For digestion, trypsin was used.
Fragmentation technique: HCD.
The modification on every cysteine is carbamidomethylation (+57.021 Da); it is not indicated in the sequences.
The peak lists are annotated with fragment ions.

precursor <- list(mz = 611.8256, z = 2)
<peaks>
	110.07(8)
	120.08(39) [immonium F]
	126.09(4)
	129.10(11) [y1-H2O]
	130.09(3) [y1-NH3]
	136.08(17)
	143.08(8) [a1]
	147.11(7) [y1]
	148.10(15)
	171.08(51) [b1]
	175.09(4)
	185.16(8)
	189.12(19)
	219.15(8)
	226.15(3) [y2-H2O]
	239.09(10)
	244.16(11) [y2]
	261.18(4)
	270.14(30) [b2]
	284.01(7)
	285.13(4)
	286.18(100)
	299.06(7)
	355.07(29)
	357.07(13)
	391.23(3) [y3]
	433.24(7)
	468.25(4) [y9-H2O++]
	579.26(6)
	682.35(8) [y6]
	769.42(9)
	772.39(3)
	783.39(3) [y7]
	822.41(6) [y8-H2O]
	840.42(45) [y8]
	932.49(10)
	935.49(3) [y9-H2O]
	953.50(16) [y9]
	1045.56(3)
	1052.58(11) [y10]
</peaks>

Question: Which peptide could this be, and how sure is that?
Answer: [Acetyl]-QVIGTGSFFPK
Confidence: secure